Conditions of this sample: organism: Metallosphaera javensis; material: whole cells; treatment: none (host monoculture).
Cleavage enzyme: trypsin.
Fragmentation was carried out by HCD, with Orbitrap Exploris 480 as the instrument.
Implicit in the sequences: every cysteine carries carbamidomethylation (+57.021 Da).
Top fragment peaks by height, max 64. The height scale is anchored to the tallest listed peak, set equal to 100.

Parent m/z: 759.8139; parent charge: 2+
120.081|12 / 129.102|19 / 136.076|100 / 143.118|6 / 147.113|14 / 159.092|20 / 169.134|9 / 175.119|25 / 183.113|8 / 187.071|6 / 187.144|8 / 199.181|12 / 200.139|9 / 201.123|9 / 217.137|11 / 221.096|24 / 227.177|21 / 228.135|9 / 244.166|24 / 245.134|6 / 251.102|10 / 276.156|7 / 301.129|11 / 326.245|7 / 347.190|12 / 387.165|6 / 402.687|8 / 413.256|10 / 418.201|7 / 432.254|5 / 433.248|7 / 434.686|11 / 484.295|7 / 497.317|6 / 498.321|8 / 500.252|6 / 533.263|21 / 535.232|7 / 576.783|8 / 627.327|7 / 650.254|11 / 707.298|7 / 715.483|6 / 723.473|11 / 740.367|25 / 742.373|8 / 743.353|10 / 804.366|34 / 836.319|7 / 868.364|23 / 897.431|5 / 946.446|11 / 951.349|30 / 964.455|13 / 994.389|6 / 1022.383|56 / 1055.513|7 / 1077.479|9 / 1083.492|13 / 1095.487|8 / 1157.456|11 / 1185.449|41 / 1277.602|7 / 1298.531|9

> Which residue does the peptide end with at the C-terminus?
Alanine, i.e. A.

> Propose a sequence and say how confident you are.
HYYADGEDAYLMA
How sure: 0.99

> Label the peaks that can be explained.
imm(Y) = 136.076 | y2 = 221.096 | b2 = 301.129 | b4 = 535.232 | b5 = 650.254 | b7 = 836.319 | b8 = 951.349 | a9 = 994.389 | b9 = 1022.383 | a10 = 1157.456 | b10 = 1185.449 | b11 = 1298.531

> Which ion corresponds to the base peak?
Ion imm(Y) is the peak at m/z 136.076: the immonium ion of tyrosine.

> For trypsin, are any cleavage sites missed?
Zero missed sites.